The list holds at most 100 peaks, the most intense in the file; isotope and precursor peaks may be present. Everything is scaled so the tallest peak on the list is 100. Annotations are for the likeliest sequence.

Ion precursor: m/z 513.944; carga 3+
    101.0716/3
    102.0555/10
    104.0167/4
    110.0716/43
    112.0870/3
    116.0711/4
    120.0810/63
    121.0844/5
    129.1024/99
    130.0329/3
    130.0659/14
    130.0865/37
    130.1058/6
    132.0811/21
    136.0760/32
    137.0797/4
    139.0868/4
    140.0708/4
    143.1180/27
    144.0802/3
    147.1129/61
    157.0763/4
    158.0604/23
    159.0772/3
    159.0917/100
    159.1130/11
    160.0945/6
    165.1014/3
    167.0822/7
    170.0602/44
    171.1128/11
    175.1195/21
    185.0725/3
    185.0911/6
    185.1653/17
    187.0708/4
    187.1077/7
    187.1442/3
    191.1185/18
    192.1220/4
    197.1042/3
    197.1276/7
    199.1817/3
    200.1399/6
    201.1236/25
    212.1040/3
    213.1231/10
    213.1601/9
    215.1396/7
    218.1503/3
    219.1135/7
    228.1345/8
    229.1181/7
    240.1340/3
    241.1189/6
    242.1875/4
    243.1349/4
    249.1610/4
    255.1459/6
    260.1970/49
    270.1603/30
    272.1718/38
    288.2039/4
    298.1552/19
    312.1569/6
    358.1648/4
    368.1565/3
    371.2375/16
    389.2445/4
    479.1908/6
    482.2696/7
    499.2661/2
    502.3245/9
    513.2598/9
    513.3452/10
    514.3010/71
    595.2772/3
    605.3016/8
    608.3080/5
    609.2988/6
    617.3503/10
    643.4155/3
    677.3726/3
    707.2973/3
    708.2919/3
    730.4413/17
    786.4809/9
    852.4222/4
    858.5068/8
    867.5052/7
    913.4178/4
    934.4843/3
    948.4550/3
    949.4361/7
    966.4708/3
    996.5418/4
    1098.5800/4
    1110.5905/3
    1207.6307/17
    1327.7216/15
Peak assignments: [(101.0716, "immonium Q"), (102.0555, "immonium E"), (110.0716, "immonium H"), (129.1024, "y1-H2O+"), (130.0865, "y1-NH3+"), (147.1129, "y1+"), (159.0917, "immonium W"), (160.0945, "immonium W isotope"), (242.1875, "y2-H2O+"), (260.1970, "y2+"), (298.1552, "b2-NH3+"), (368.1565, "TEH internal"), (389.2445, "y3+"), (502.3245, "y4+"), (617.3503, "y5+"), (677.3726, "y11++"), (730.4413, "y6+"), (867.5052, "y7+"), (996.5418, "y8+"), (1207.6307, "y10-H2O+")]
Proposed sequence: WKQTEHLDLELK
P(correct): 99%
Molecular formula: C70H110N18O21
Calculated mass: 1538.8093 Da
Intensity explained: 39%

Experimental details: Sampled organism(s): Bacillus subtilis subsp. subtilis str. 168. Recorded for this sample: strain: 168. Enzyme used for proteolysis: trypsin. Instrument for these spectra: Q Exactive.